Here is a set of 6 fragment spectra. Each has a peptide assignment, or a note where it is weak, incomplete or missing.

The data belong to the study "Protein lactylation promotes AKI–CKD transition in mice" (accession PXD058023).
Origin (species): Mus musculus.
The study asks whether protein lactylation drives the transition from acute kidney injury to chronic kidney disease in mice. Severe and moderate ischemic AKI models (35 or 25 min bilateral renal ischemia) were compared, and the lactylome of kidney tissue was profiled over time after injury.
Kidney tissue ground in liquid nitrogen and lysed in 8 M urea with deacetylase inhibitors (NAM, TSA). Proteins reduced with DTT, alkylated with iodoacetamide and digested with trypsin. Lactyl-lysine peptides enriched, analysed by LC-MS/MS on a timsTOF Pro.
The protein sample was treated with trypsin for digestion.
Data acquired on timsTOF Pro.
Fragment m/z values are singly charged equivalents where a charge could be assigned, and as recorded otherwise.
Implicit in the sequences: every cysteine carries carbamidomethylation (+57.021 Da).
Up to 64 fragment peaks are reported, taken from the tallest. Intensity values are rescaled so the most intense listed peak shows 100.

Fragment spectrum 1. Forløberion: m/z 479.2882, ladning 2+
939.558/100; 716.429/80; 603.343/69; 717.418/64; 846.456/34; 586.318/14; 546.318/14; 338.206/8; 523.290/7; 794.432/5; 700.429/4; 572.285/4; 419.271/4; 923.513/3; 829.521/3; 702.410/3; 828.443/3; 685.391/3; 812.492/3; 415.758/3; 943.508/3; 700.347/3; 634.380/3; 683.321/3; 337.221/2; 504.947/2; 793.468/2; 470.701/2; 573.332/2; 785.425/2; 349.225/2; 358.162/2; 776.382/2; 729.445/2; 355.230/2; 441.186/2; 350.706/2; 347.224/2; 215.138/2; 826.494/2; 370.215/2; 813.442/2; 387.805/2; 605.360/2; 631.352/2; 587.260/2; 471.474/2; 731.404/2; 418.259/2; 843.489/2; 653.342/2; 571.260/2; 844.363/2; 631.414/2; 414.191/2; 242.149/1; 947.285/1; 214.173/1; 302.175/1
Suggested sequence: QILGQAK[Lactyl]K
Match probability: 70%
Runners-up: nothing close
Fragment assignments: [(242.149, "b2"), (302.175, "y5^2"), (337.221, "b3-H2O"), (338.206, "b3-NH3"), (347.224, "y2"), (355.230, "b3"), (418.259, "y3"), (523.290, "b5-NH3"), (546.318, "y4"), (586.318, "y5-NH3"), (603.343, "y5"), (716.429, "y6"), (793.468, "b7-H2O"), (794.432, "b7-NH3"), (812.492, "y7-NH3"), (829.521, "y7")]

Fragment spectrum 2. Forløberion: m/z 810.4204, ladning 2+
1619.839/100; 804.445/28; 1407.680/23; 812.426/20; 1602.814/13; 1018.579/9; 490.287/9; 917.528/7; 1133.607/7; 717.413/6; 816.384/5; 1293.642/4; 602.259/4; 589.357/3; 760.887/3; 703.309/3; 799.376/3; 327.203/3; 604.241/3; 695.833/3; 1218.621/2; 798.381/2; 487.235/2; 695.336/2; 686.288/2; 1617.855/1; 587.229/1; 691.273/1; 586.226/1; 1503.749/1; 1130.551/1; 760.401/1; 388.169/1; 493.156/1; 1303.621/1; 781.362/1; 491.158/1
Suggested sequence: VLNCDTISQVK[hydroxyisobutyryl]EK
Match probability: 90%
Runners-up: nothing close
Fragment assignments: [(327.203, "b3"), (487.235, "b4"), (490.287, "y3"), (491.158, "NCDT internal"), (589.357, "y4"), (602.259, "b5"), (686.288, "b6-NH3"), (695.336, "y11-H2O^2"), (695.833, "y11-NH3^2"), (703.309, "b6"), (717.413, "y5"), (760.887, "y12^2"), (798.381, "b7-H2O"), (799.376, "b7-NH3"), (804.445, "y6"), (816.384, "b7"), (917.528, "y7"), (1018.579, "y8"), (1130.551, "b10"), (1133.607, "y9"), (1293.642, "y10"), (1407.680, "y11"), (1503.749, "y12-NH3"), (1619.839, "precursor")]

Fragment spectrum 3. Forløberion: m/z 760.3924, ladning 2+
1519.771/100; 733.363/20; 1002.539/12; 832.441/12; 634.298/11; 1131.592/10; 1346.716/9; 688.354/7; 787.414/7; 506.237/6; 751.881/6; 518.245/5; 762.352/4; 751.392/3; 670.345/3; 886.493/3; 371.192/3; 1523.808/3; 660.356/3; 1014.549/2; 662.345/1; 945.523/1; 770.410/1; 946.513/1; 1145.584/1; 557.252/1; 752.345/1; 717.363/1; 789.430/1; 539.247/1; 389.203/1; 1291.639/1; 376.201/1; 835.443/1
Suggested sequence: SSK[hydroxyisobutyryl]EGLVVQMEAR
Match probability: 75%
Runners-up: nothing close
Fragment assignments: [(371.192, "b3-H2O"), (389.203, "b3"), (506.237, "y4"), (518.245, "b4"), (557.252, "b5-H2O"), (634.298, "y5"), (660.356, "a6"), (670.345, "b6-H2O"), (688.354, "b6"), (733.363, "y6"), (751.392, "precursor-H2O^2"), (751.881, "precursor-NH3^2"), (787.414, "b7"), (832.441, "y7"), (886.493, "b8"), (945.523, "y8"), (1002.539, "y9"), (1014.549, "b9"), (1131.592, "y10"), (1145.584, "b10"), (1519.771, "precursor")]

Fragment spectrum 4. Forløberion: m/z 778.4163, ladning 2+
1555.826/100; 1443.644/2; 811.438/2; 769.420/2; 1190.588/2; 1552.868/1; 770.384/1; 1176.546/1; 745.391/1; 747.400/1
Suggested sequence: HAK[hydroxyisobutyryl]QIFPVLECK
Match probability: 35%
Runners-up: nothing close
Fragment assignments: [(745.391, "y6"), (769.420, "precursor-H2O^2"), (811.438, "b6"), (1555.826, "precursor")]

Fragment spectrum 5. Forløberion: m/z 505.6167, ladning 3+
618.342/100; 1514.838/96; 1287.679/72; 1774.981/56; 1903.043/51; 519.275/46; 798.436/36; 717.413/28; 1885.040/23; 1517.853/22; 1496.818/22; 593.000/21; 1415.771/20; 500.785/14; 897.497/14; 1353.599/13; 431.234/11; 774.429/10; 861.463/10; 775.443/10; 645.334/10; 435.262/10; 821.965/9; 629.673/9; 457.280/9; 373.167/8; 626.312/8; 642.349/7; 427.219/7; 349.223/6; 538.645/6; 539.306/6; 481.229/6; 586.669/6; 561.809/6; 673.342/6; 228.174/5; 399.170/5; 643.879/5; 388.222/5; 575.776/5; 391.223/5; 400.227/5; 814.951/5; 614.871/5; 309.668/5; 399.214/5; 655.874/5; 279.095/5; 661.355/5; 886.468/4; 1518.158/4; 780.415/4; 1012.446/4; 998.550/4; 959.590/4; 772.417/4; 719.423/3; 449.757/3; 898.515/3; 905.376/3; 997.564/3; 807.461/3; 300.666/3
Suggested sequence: VKPDK[hydroxyisobutyryl]SGVVTDGVK
Match probability: 85%
Runners-up: VK[hydroxyisobutyryl]PDKSGVVTDGVK [5%]
Too few site-determining ions to place the modification firmly.
Fragment assignments (top candidate): [(228.174, "b2"), (300.666, "y6-H2O^2"), (373.167, "VTDG internal"), (427.219, "PDK[hydroxyisobutyryl] internal"), (431.234, "y9^2"), (519.275, "y5"), (618.342, "y6"), (717.413, "y7"), (774.429, "y8"), (780.415, "b7-H2O"), (798.436, "b7"), (861.463, "y9"), (897.497, "b8"), (1287.679, "y12"), (1415.771, "y13"), (1514.838, "precursor")]

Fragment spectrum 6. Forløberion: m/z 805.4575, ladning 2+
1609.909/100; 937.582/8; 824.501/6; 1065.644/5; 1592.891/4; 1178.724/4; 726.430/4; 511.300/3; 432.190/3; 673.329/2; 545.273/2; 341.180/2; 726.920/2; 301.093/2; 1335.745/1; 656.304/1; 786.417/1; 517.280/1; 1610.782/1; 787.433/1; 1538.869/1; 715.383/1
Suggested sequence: ASCILQLVK[hydroxyisobutyryl]HVQK
Match probability: 85%
Runners-up: nothing close
Fragment assignments: [(301.093, "b3-H2O"), (432.190, "b4"), (511.300, "y4"), (517.280, "a5"), (545.273, "b5"), (656.304, "b6-NH3"), (673.329, "b6"), (726.430, "y11^2"), (786.417, "b7"), (824.501, "y6"), (937.582, "y7"), (1065.644, "y8"), (1178.724, "y9"), (1335.745, "b11"), (1538.869, "y12"), (1609.909, "precursor")]